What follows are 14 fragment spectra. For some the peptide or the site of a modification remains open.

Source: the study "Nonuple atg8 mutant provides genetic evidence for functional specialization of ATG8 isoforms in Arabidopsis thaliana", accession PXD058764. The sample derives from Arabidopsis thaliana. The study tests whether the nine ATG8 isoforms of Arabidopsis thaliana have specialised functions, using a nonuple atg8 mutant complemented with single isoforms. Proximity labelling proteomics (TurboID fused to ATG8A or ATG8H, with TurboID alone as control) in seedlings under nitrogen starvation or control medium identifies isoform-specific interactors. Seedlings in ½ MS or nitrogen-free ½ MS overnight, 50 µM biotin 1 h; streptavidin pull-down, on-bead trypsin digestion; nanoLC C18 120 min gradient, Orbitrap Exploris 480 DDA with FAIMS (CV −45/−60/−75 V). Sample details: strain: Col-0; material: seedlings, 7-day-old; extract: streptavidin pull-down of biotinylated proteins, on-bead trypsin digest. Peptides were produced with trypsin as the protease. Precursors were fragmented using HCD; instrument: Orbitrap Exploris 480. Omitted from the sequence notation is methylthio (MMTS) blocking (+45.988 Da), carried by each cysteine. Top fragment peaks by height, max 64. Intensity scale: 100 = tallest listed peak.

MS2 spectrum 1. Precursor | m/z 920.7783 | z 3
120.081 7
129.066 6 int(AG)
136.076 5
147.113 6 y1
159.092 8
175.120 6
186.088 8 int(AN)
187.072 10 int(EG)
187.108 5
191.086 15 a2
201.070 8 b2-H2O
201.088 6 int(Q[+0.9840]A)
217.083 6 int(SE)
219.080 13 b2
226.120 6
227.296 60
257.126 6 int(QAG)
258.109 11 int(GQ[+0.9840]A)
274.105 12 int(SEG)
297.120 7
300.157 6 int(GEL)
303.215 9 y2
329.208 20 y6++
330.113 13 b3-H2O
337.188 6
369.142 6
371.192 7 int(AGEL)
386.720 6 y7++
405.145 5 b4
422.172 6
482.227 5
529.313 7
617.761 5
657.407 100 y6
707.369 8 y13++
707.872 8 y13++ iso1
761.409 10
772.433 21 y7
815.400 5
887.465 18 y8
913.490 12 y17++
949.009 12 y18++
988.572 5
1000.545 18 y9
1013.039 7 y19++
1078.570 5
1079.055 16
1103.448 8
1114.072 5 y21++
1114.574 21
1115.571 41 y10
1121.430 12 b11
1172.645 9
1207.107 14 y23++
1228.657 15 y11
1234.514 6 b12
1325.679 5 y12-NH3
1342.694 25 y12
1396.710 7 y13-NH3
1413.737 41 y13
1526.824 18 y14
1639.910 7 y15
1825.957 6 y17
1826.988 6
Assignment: MSEGQ[+0.9840]AMQAGELIANLDLDDPSAVRK
Confidence: 50%
Other candidates: MSEGQAMQ[+0.9840]AGELIANLDLDDPSAVRK (40%)
The site of the modification is ambiguous.

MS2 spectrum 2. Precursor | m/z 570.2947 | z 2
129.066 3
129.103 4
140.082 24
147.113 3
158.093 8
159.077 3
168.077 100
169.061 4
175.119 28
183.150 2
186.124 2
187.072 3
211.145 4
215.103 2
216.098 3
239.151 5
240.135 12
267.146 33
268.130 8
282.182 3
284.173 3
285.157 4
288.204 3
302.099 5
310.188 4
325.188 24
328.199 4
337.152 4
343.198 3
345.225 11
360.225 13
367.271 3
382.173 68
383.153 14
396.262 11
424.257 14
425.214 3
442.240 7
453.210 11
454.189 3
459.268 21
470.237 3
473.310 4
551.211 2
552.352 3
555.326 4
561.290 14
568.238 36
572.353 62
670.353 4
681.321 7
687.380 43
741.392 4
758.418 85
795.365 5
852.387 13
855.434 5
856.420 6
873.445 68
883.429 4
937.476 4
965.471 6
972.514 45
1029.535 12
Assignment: none found

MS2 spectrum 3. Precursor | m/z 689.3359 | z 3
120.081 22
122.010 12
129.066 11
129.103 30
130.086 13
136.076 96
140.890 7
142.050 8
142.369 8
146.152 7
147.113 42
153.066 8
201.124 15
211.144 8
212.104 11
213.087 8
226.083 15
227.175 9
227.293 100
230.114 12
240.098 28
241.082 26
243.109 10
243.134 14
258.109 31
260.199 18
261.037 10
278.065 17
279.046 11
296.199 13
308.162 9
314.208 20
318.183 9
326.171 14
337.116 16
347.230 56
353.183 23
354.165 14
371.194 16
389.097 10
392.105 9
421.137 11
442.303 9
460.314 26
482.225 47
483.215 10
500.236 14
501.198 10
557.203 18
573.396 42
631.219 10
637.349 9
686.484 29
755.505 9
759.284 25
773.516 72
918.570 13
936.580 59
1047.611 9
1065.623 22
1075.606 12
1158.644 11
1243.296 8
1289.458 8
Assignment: unassigned

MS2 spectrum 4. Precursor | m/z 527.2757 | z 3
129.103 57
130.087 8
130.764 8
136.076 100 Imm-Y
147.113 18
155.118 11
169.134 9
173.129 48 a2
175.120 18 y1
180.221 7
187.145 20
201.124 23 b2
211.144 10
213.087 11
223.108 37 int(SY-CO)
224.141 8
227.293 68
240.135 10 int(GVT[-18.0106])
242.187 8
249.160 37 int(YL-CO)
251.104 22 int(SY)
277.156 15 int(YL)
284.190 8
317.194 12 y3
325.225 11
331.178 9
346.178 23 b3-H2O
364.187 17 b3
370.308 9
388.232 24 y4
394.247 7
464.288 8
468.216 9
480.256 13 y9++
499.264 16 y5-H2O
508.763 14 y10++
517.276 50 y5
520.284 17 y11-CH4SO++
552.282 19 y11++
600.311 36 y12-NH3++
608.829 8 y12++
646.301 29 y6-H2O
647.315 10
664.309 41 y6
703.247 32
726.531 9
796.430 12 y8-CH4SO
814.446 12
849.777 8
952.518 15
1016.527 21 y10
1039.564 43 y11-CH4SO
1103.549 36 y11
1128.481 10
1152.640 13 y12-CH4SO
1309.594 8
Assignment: LSYLSGVT[-18.0106]IM[+15.9949]EAAAR
Confidence: 85%
Theoretical neutral mass: 1578.8076 Da
Mass error: -1.5 ppm
Share of listed intensity explained: 65%
Residues whose order the peaks leave open: L1-S2, V7-I9

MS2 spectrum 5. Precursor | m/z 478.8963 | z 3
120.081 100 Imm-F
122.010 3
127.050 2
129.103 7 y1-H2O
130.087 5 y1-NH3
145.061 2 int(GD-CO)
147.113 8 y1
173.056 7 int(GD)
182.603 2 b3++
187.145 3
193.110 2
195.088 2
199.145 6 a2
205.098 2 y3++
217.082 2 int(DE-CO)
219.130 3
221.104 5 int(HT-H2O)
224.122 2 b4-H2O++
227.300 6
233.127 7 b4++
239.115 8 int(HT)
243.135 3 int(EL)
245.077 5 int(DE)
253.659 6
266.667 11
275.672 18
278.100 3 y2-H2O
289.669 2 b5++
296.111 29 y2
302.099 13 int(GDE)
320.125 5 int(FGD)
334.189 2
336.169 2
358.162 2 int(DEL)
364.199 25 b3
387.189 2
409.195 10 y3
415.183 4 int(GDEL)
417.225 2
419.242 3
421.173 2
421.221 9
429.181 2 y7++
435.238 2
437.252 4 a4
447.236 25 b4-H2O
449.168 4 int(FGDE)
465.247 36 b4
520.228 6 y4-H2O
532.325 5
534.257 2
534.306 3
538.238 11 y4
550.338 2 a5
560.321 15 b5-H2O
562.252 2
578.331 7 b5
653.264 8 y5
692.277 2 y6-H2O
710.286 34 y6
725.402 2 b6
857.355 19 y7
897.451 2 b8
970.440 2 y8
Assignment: [+26.0157]-SLHTLFGDELCK
Confidence: 90%
Theoretical neutral mass: 1433.6683 Da
Mass error: -0.9 ppm
Share of listed intensity explained: 83%
Residues whose order the peaks leave open: S1-H3

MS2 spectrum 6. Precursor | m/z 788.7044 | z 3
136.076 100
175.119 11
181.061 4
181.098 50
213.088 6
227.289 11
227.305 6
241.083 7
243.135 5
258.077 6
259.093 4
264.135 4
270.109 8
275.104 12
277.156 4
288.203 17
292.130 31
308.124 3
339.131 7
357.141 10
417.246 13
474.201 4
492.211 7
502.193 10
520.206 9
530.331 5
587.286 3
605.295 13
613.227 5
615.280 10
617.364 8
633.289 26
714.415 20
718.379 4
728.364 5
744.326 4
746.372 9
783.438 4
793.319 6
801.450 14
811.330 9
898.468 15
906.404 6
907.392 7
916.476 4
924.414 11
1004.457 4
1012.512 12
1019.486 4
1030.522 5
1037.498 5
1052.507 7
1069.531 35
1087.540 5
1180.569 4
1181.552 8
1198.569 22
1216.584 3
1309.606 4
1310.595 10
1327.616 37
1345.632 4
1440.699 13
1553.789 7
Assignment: unassigned

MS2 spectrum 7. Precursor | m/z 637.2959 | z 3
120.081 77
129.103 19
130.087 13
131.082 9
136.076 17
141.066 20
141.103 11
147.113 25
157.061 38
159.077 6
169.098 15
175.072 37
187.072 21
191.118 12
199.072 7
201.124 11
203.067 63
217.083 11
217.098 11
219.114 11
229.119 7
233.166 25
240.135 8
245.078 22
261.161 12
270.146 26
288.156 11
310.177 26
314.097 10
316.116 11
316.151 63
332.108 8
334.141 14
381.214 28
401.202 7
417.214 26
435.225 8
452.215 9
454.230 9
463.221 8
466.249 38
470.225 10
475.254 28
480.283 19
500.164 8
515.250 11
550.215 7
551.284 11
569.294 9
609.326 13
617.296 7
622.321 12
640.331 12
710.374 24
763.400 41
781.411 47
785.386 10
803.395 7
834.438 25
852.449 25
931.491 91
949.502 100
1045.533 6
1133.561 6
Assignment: unassigned

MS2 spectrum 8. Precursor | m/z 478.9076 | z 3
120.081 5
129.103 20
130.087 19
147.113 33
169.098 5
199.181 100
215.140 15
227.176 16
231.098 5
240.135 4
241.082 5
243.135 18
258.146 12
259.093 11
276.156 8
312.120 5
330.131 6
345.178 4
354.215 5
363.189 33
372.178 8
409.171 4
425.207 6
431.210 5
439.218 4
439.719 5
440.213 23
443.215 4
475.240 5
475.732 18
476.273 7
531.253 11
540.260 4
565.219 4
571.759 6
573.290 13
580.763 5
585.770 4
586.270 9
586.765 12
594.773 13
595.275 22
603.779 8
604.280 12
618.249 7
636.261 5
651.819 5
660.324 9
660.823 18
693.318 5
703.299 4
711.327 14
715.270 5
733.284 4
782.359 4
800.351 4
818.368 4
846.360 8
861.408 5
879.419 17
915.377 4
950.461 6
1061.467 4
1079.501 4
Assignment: no reliable match

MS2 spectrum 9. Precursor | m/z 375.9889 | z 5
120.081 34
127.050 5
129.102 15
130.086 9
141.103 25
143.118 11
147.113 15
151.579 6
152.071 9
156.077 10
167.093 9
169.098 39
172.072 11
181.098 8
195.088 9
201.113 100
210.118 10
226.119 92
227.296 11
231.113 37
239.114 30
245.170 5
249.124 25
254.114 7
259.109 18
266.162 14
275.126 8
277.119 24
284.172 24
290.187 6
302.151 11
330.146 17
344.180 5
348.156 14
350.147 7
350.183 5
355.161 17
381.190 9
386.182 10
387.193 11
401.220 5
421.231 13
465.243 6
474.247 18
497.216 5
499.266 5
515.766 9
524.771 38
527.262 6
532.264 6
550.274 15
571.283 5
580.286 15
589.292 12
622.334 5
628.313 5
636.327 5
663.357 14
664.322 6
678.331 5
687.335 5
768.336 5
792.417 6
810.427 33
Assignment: no confident match

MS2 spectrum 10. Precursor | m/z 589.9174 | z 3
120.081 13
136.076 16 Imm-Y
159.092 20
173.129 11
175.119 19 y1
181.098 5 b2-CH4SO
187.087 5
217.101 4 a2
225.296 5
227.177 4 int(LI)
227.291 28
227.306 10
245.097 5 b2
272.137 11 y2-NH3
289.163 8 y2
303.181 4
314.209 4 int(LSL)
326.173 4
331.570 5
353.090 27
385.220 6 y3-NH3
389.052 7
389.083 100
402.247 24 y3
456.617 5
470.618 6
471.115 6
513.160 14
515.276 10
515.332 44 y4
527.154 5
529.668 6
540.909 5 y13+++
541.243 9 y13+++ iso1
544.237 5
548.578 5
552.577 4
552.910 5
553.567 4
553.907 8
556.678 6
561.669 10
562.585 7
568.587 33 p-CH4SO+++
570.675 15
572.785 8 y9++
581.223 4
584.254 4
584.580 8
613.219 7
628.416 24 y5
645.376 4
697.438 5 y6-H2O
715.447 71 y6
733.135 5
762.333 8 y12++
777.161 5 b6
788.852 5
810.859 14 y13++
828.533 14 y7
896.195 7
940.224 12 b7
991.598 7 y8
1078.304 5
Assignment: M[+15.9949]PCTEDYLSLILNR, carrying a calcium ion in place of two protons (+37.947 Da) at an undetermined site
Confidence: 90%

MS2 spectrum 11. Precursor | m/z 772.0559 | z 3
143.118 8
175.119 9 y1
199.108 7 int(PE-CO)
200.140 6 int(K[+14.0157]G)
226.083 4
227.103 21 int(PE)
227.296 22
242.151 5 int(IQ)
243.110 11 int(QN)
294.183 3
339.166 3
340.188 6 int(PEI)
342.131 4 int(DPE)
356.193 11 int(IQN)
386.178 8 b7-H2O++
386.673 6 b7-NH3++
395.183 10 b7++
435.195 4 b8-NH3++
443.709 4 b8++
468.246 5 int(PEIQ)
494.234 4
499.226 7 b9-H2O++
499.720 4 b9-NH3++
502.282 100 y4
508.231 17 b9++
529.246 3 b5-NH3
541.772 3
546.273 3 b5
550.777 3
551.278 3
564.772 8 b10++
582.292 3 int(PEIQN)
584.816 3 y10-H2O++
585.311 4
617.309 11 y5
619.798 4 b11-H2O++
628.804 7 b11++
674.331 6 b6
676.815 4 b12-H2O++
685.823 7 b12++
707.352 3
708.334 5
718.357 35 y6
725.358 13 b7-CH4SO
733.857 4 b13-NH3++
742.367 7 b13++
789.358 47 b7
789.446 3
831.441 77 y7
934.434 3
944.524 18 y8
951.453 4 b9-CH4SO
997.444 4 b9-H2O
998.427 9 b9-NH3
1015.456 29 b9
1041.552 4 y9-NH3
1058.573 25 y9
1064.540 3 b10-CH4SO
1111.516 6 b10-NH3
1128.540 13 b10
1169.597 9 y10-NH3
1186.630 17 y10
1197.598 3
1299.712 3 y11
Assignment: QAK[+14.0157]GM[+15.9949]QDPEIQNILTDPVMR
Confidence: 85%
Theoretical neutral mass: 2313.1457 Da
Mass error: +0.1 ppm
Share of listed intensity explained: 89%
Residues whose order the peaks leave open: Q1-M5, P17-M19

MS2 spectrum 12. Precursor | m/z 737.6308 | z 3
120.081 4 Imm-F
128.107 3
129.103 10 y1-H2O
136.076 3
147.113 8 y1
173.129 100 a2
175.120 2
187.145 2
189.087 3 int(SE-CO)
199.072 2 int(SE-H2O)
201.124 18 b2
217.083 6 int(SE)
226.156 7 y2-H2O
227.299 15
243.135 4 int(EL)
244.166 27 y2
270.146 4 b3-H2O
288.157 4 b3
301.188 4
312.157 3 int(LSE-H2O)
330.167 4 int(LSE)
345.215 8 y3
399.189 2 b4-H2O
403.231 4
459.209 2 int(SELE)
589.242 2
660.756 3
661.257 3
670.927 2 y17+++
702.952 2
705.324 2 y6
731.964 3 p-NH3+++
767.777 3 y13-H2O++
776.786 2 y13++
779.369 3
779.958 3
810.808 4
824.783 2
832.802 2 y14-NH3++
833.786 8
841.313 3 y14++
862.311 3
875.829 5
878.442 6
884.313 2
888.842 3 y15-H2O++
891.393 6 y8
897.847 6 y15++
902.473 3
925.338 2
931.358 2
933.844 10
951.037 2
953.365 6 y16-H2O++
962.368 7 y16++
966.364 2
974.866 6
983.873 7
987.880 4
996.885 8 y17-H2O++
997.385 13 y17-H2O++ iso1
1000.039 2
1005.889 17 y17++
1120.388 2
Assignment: SLSELEMFTEDGENMDTPK, carrying a calcium ion in place of two protons (+37.947 Da) at an undetermined site
Confidence: 90%

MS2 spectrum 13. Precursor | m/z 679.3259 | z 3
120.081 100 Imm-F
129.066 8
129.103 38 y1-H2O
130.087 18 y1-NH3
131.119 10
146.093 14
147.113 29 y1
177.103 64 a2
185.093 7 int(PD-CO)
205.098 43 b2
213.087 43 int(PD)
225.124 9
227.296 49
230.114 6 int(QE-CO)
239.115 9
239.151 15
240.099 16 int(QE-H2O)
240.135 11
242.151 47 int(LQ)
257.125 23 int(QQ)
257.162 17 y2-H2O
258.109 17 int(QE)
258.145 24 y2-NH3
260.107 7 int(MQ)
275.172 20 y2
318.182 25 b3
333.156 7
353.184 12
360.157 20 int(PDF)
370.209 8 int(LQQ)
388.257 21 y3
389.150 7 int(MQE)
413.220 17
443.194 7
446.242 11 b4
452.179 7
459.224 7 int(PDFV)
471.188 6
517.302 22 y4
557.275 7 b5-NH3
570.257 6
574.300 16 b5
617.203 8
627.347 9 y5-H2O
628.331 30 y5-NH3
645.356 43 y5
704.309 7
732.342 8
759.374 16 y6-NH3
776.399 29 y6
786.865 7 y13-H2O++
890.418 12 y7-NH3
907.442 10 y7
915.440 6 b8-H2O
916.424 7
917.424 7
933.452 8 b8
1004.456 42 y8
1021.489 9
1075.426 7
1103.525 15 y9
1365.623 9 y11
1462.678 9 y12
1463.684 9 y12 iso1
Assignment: GFLQQPDFVN[-17.0265]MMQEIQK
Confidence: 75%

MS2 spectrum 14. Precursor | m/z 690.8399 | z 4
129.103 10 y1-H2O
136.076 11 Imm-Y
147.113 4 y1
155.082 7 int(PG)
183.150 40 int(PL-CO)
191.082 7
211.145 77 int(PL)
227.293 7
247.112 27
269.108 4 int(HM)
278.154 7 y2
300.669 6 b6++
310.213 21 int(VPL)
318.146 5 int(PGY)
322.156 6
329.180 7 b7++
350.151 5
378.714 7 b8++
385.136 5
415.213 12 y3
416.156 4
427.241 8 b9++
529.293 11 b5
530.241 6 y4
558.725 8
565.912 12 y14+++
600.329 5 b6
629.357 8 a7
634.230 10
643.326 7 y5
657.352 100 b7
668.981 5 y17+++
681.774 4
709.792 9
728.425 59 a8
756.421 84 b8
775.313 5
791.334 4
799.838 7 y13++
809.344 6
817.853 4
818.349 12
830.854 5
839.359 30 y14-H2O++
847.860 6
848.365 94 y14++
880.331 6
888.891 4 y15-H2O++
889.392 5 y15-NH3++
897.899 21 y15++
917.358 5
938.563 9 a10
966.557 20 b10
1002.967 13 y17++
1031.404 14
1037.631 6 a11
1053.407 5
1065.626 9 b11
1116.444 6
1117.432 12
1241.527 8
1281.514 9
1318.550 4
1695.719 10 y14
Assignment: RIMGAAGVPLVPGYH[+15.9949]GH[+15.9949]EQDIDHMK
Confidence: 30%
Other candidates: RIMGAAGVPLVP[+15.9949]GYHGH[+15.9949]EQDIDHMK (5%)
The site of the modification is ambiguous.